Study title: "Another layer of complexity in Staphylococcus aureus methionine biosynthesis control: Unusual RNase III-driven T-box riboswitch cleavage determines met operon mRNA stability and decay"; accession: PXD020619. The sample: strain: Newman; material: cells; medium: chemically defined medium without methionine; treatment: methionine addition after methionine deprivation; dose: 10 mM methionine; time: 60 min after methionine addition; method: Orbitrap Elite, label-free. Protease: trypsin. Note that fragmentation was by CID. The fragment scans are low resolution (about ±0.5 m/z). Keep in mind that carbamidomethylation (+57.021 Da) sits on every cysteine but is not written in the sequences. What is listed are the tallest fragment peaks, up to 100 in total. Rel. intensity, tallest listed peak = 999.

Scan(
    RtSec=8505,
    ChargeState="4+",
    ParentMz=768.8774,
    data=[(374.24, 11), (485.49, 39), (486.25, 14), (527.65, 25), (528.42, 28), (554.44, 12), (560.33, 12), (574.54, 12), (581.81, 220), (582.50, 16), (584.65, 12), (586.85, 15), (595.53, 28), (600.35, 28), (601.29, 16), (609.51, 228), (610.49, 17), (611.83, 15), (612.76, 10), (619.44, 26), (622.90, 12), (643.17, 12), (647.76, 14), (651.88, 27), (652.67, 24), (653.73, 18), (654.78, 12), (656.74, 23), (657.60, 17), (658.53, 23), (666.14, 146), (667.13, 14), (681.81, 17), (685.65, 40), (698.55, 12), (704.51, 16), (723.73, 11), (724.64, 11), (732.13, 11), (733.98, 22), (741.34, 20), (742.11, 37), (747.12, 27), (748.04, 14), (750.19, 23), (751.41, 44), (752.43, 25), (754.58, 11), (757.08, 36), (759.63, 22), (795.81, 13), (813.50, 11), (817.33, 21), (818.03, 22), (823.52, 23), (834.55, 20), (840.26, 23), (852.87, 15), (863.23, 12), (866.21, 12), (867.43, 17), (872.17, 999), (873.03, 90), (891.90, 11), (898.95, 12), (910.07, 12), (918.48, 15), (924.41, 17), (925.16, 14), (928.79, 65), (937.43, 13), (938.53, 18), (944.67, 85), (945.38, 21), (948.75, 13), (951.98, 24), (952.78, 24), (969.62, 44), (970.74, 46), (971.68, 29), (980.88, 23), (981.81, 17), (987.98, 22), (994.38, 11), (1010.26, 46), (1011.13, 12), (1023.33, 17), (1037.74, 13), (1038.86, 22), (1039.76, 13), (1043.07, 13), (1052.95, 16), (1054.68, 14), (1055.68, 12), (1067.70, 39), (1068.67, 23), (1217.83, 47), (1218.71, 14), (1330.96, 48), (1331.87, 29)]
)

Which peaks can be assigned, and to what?
742.11: y12(2+), 823.52: y13(2+) +Y, 872.17: y14(2+) +P, 581.81: y14(3+), 1010.26: y16(2+) +YI, 1067.70: y17(2+) +D, 944.67: y23(3+), 1217.83: b10, 609.51: b10(2+), 1330.96: b11 +I, 666.14: b11(2+), 1218.71: b10 isotope, 1331.87: b11 isotope

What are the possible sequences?
LQERPTTLDYIPYIFDSFM(+15.99)ELHGDR
Estimated confidence: very strong, 99%

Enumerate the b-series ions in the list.
b10 and b11.

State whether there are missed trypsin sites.
No missed sites.